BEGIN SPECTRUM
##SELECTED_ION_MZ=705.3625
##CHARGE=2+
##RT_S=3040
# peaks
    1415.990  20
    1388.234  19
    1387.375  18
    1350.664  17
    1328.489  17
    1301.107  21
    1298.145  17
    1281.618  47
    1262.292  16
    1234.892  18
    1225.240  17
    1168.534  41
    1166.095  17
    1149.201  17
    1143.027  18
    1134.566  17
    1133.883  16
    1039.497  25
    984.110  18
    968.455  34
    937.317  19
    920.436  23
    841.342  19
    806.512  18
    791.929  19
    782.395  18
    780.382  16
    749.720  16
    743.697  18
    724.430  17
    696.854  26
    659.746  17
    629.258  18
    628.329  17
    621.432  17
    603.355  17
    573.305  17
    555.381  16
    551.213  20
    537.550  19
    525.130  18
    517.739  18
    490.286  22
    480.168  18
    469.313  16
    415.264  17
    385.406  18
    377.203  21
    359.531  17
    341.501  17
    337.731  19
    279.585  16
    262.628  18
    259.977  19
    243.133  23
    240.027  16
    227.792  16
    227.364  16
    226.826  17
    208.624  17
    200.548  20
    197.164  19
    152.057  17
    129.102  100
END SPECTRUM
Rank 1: KLEAGEYELTEK
Confidence in the match: near certain
Modified residues: none; Cleavages seen: 8 of 11; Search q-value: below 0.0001; Source protein: Uncharacterized protein (CHLRE_04g213251v5, A0A2K3DTW6); Position in protein: 164-175; Measured neutral mass: 1408.710 Da; Order not fixed by the main ion series: G5-E6, Y7-E8, E11-K12
Assignments:
129.102,y1-H2O
377.203,y3
490.286,y4
628.329,b6
696.854,precursor-NH3²⁺
782.395,y6
920.436,b8
968.455,y8
1039.497,y9
1134.566,b10
1168.534,y10
1281.618,y11

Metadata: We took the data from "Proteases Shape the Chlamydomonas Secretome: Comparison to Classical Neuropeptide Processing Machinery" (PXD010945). This sample is of Chlamydomonas reinhardtii origin. Conditions of this sample: material: soluble secretome of mating gametes; extract: SDS-PAGE gel slice, tryptic digest. Protein digestion was performed with trypsin. The instrument in this experiment was Orbitrap Fusion.